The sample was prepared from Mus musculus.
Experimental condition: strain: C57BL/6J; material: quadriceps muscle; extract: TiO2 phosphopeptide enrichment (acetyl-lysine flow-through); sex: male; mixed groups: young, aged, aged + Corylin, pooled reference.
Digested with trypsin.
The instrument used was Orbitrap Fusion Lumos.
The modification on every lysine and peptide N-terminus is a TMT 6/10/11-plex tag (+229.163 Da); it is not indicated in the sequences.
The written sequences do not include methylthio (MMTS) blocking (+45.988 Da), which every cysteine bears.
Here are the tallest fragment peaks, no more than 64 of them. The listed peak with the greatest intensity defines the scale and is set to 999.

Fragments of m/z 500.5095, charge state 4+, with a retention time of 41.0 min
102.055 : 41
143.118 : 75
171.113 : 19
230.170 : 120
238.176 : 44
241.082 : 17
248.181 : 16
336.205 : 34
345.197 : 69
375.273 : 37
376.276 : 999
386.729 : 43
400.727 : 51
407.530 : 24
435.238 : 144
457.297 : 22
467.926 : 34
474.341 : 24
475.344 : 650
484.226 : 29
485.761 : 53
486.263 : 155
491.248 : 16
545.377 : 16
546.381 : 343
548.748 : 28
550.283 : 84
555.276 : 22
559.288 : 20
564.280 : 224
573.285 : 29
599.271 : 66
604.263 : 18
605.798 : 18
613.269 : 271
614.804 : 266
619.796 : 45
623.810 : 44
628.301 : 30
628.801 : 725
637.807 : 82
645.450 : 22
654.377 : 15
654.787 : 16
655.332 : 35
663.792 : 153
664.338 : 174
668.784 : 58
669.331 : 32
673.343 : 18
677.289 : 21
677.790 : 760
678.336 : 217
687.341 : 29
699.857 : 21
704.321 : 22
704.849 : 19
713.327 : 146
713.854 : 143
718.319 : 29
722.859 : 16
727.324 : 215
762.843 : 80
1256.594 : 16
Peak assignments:
y1 +K 376.276
y2 +V 475.344
y2^2+ 238.176
y3 +A 546.381
y4 +V 645.450
b1 +D 345.197
b4^2+ +LGR 336.205
b5^2+ +E 400.727
b6^2+ +S[Phospho] 484.226
b7^2+ +E 548.748
b8^2+ +E 613.269
b9^2+ +E 677.790
b10^2+ +V 727.324
b11^2+ +A 762.843
b4-17 654.377
b6-98^2+ 435.238
b8-98^2+ 564.280
b8-18^2+ 604.263
b9-98 1256.594
b9-98^2+ 628.801
b9-18^2+ 668.784
b10-98^2+ 678.336
b10-18^2+ 718.319
b11-98^2+ 713.854
internal-LG-28 143.118
internal-LG 171.113
imm. E 102.055
intact tag 230.170
First choice: DLGRES[Phospho]EEEVAVK
Probability correct: 99%
Lower-ranked matches: none
Mods: phosphorylation on S6; Chemical formula: C76[13C]8H142N19[15N]2O32P; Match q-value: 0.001; Organism: Mus musculus; Precursor neutral mass: 1998.009 Da